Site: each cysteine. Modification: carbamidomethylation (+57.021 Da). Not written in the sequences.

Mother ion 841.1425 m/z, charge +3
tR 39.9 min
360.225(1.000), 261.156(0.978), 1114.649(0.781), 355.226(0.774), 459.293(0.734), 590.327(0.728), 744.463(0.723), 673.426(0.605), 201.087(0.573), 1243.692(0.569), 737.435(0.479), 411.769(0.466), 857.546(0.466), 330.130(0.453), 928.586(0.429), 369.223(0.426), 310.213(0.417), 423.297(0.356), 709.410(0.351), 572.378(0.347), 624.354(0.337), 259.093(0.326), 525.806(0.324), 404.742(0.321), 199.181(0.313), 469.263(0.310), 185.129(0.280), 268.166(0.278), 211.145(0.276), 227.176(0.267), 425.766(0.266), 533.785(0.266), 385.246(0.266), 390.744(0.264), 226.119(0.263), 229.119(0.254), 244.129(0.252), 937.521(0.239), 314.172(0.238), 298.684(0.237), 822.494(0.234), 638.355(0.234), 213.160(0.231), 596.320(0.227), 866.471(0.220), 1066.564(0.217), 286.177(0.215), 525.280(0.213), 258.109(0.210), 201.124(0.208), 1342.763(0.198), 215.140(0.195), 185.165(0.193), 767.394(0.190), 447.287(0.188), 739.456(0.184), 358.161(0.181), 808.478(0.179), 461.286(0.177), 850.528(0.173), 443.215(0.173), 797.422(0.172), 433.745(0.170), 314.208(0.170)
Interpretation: no peptide assigned
Precursor neutral mass: 2520.406 Da

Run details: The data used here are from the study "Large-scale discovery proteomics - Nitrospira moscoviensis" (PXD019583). Taxon: Nitrospira moscoviensis. Sample conditions: strain: M-1; genome: NZ_CP011801.1; material: cells; medium: NOB mineral salts medium with nitrite; setting: membrane bioreactor, steady state; extract: membrane protein fraction (DDM solubilised). Digestion enzyme: trypsin. The experiment used Q Exactive as its mass spectrometer.